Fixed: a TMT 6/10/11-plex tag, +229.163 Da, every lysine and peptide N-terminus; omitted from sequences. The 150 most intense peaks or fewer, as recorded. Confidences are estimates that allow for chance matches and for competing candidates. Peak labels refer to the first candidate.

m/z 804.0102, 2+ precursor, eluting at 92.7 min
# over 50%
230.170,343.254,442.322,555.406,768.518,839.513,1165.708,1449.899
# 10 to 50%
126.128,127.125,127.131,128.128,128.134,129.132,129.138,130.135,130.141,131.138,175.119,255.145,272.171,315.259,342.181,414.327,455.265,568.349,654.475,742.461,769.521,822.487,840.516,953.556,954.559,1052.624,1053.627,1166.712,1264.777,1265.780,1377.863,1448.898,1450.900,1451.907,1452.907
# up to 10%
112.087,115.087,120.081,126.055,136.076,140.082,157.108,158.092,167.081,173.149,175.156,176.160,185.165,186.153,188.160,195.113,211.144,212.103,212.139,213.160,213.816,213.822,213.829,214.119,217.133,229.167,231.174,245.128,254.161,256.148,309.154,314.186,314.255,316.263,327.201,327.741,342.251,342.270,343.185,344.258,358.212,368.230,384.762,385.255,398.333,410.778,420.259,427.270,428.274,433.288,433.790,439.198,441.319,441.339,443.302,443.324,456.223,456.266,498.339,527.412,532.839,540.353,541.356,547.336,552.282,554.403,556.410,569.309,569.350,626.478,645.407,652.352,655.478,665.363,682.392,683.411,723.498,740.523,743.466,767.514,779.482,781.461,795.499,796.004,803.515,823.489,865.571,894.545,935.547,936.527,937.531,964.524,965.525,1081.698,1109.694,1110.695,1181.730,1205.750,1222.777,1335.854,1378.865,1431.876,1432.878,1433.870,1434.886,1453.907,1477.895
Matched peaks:
y1: 175.12
y2: 272.17
y3: 385.26
y4: 498.34
y5: 645.41
y6: 742.46
y7: 839.51
y7^2: 420.26
y8: 953.56
y9: 1052.62
y10: 1165.71
y11: 1264.78
b1: 343.25
b2: 442.32
b3: 555.41
b4: 654.48
b5: 768.52
b6: 865.57
b8: 1109.69
b9: 1222.78
b10: 1335.85
y1-H2O: 157.11
y1-NH3: 158.09
y2-H2O: 254.16
y2-NH3: 255.15
y3-NH3: 368.23
y7-NH3: 822.49
y8-NH3: 936.53
b9-NH3: 1205.75
a1: 315.26
a2: 414.33
a3: 527.41
a4: 626.48
a5: 740.52
a8: 1081.70
parent-NH3^2: 795.50
internal-VL-CO: 185.17
internal-PP: 195.11
internal-LP: 211.14
internal-NP: 212.10
internal-VL: 213.16
internal-VN: 214.12
internal-PF-CO: 217.13
internal-PF: 245.13
internal-NPP: 309.15
internal-LVN: 327.20
internal-PPF: 342.18
internal-PFL: 358.21
internal-PPFL: 455.27
internal-NPPF: 456.22
internal-PPFLL: 568.35
immonium R-NH3: 112.09
immonium F: 120.08
whole tag: 230.17
tag reporter: 126.13
tag reporter: 127.13
tag reporter: 127.13
tag reporter: 128.13
tag reporter: 128.13
tag reporter: 129.13
tag reporter: 129.14
tag reporter: 130.14
tag reporter: 130.14
tag reporter: 131.14
whole tag iso1: 231.17
y2-NH3 iso1: 256.15
a1 iso1: 316.26
internal-PPF iso1: 343.19
b1 iso1: 344.26
b2 iso1: 443.32
internal-PPFL iso1: 456.27
b3 iso1: 556.41
internal-PPFLL iso1: 569.35
b4 iso1: 655.48
y6 iso1: 743.47
b5 iso1: 769.52
parent-NH3^2 iso1: 796.00
y7-NH3 iso1: 823.49
y7 iso1: 840.52
y8-NH3 iso1: 937.53
y8 iso1: 954.56
y9 iso1: 1053.63
b8 iso1: 1110.70
y10 iso1: 1166.71
y11 iso1: 1265.78
Top hit: LVLVNPPFLLPR (0.99)
Modifications: only the fixed ones | Molecular formula: C76[13C]4H132N17[15N]O16 | Calculated mass: 1606.0173 Da | Matched intensity: 79% | Bonds covered: 11 of 11 | Protein match: Cullin associated and neddylation dissociated 2 (putative) (CAND2, A0A3Q2HDN1) | Location: 963-974 | Protein's organism: Equus caballus | Precursor neutral mass: 1606.006 Da

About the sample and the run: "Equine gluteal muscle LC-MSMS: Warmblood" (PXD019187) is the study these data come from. The sample originates from Equus caballus. Snap-frozen gluteal muscle in RIPA buffer; FASP trypsin digest; C18 desalting; TMT10 labelling, pooled; OFFGEL fractionation into 12 fractions; EASY-nLC 1200 C18 nano-LC; Q Exactive HF-X, top 20 HCD. Sample details: strain: Warmblood; material: gluteus medius muscle; mixed groups: myofibrillar myopathy and control horses in one TMT10 set; extract: RIPA buffer protein extract, tryptic peptides. Proteins were subjected to digestion with trypsin.